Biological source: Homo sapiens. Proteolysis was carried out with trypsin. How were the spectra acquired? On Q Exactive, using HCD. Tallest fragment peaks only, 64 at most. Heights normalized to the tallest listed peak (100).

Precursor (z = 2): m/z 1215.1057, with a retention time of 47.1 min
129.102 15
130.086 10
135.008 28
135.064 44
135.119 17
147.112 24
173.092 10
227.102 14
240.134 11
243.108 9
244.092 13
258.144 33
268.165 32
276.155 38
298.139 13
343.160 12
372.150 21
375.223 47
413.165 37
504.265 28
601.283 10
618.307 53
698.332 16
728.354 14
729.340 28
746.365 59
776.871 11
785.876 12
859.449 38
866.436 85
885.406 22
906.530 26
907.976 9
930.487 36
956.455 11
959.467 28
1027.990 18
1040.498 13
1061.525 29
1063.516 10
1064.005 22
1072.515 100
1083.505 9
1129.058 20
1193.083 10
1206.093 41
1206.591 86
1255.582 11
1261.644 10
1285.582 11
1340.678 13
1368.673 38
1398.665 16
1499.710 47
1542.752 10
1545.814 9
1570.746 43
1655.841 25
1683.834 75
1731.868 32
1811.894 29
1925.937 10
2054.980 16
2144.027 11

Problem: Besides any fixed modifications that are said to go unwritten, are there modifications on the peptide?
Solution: Negative.

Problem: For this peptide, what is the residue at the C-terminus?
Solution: That is lysine (K).

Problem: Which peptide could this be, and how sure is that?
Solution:
#1 ATLPEADGERQSIMAIQNEVEK (99%)

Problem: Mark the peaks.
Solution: y1 = 147.11 | y2 = 276.16 | y3 = 375.22 | y4 = 504.27 | y5 = 618.31 | y6 = 746.37 | y7 = 859.45 | y8 = 930.49 | y9 = 1061.53 | y11 = 1261.64 | y13 = 1545.81 | y15 = 1731.87 | y15²⁺ = 866.44 | y17²⁺ = 959.47 | y19 = 2144.03 | y19²⁺ = 1072.52 | y20²⁺ = 1129.06 | b2 = 173.09 | b7 = 698.33 | b10 = 1040.50 | b12 = 1255.58 | b13 = 1368.67 | b14 = 1499.71 | b15 = 1570.75 | b15²⁺ = 785.88 | b16 = 1683.83 | b17 = 1811.89 | b18 = 1925.94 | b19 = 2054.98 | b19²⁺ = 1027.99 | y1-H2O = 129.10 | y1-NH3 = 130.09 | y2-H2O = 258.14 | y5-NH3 = 601.28 | y6-H2O = 728.35 | y6-NH3 = 729.34 | y19-H2O²⁺ = 1063.52 | y19-NH3²⁺ = 1064.01 | b3-H2O = 268.17 | b15-H2O²⁺ = 776.87 | a13 = 1340.68 | a15 = 1542.75 | a16 = 1655.84 | parent-H2O²⁺ = 1206.09 | parent-NH3²⁺ = 1206.59 | int. PE = 227.10 | int. QN = 243.11 | int. NE = 244.09 | int. PEA = 298.14 | int. NEV = 343.16 | int. QNE = 372.15 | int. PEAD = 413.17